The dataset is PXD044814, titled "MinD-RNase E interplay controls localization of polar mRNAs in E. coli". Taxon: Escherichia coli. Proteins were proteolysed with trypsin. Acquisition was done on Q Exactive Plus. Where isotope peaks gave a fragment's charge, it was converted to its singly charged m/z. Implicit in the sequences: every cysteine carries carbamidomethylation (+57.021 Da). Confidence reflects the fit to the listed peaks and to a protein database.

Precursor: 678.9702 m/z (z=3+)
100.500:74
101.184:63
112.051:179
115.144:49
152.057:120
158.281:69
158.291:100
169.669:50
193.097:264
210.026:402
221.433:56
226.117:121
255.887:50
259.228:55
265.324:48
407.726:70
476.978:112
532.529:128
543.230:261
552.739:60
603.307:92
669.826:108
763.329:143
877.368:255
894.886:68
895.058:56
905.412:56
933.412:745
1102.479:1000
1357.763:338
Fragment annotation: 1102.479 = y9; 933.412 = b9; 193.097 = a2; 543.230 = y9-NH3^2; 877.368 = y7; 763.329 = y6; 226.117 = int(QP); 905.412 = a9
Hits:
1. GYGARENGQPQNCGGQWR (confidence 0.60)
Precursor neutral mass: 2033.889 Da